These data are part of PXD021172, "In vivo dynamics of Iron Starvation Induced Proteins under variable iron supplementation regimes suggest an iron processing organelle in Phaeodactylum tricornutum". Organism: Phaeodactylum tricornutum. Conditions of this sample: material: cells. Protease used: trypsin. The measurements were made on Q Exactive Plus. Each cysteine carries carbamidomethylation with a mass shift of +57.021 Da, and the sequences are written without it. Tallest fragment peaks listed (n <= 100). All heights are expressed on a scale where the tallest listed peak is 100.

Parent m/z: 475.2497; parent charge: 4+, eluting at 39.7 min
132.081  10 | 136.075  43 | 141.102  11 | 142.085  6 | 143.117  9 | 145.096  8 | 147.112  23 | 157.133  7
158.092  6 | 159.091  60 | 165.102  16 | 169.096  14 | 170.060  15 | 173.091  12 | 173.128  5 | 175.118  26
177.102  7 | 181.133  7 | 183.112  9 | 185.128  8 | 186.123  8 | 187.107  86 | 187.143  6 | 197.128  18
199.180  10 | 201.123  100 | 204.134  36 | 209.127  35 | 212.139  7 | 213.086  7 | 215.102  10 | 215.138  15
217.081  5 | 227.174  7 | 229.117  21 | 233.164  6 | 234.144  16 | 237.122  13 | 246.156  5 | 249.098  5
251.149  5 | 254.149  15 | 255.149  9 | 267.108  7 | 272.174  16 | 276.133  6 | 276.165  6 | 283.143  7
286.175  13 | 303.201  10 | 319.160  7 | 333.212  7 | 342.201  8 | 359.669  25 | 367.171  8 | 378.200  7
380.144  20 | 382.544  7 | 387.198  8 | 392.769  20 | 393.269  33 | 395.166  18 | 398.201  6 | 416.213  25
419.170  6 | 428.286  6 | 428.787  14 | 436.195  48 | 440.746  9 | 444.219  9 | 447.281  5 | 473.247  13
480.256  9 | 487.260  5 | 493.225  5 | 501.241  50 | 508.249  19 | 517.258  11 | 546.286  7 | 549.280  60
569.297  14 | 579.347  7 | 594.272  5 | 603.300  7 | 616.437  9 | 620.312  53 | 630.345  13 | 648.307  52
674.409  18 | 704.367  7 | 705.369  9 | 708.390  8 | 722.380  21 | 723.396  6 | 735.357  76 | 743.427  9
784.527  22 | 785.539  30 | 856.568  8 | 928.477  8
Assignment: RTEGGFLGAEHILTPDGK
Match confidence: 0.99
Lower-ranked matches: -
PTMs: none
Explained intensity: 27%
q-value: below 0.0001
Protein match: Aminomethyltransferase (GDCT, B7S451)
Location: 311-328
Species: Phaeodactylum tricornutum
Measured neutral mass: 1896.970 Da
Residues whose order the peaks leave open: R1-E3, G8-E10
Peak labels: [(147.112, "y(1)"), (186.123, "y(2)-H2O"), (187.107, "y(2)-NH3"), (204.134, "y(2)"), (319.160, "y(3)"), (387.198, "b(3)"), (395.166, "int(GAEH)"), (398.201, "y(4)-H2O"), (416.213, "y(4)"), (440.746, "y(8)^2"), (444.219, "b(4)"), (473.247, "a(5)"), (501.241, "b(5)"), (517.258, "y(5)"), (569.297, "y(11)^2"), (620.312, "a(6)"), (630.345, "y(6)"), (648.307, "b(6)"), (743.427, "y(7)")]